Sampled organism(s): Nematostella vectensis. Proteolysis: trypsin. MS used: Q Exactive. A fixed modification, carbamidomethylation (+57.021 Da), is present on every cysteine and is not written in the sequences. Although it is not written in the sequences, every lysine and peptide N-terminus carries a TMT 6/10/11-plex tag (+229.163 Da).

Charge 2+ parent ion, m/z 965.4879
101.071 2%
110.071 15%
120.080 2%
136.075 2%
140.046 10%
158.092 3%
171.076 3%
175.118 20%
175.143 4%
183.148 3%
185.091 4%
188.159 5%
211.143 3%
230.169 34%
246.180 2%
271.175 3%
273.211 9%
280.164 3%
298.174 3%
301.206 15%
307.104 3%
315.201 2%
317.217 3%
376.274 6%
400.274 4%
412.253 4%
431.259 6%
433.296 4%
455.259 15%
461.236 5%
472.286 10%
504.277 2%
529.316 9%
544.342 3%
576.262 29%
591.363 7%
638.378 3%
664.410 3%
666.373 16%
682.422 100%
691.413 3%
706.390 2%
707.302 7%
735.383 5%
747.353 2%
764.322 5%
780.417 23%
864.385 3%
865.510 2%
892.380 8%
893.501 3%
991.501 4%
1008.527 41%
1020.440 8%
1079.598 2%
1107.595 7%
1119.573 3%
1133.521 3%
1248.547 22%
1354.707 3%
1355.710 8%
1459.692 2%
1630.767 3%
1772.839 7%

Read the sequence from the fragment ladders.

The neutral mass calculated from the precursor m/z 965.4879 and charge 2+ is 1928.961 Da.

y-ion series, C-terminus onward, starting at 19.018 (water plus a proton):
y1 175.118: +156.100 = R
y ion 472.286: +297.168 = an open gap
y ion 682.422: +210.136 = possibly L/I + P (order not shown)
y ion 1354.707: +672.285 = an open gap
From the last y ion to the intact peptide (MH+): 575.26 = possibly C(+57.02) + W, after taking off the terminal +229.16 (order not shown)

b-ion series, N-terminus onward, starting at 1.007 (a proton):
b1 301.206: +300.199 = A with the terminal +229.16
b2 461.236: +160.030 = C(+57.02)
b3 576.262: +115.026 = D
b4 707.302: +131.040 = M
b5 764.322: +57.020 = G
b6 892.380: +128.058 = Q
b7 1020.440: +128.060 = Q
b8 1133.521: +113.081 = L/I
b9 1248.547: +115.026 = D

Sequence with mass gaps: ACDMGQQLD{210.136}{297.168}R. Each L may be isoleucine.

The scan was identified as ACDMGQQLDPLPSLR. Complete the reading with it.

210.136 Da is PL, whose residues add up to 210.137.
297.168 Da is PSL, whose residues add up to 297.169.
Whole peptide: calculated 1928.965 Da, measured 1928.961.

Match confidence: 99%
Fragment assignments: Q immonium at 101.071 | y1-17 at 158.092 | y1 at 175.118 | internal PL-28 at 183.148 | internal PS at 185.091 | internal PL at 211.143 | intact tag at 230.169 | y2-17 at 271.175 | a1 at 273.211 | internal LPS-18 at 280.164 | internal LPS at 298.174 | b1 at 301.206 | y4-17 at 455.259 | b2 at 461.236 | y4 at 472.286 | b3 at 576.262 | y6-18 at 664.410 | y6 at 682.422 | b4 at 707.302 | b5 at 764.322 | y7-17 at 780.417 | a6 at 864.385 | b6 at 892.380 | y8-17 at 893.501 | b7 at 1020.440 | b8 at 1133.521 | b9 at 1248.547 | y12 at 1354.707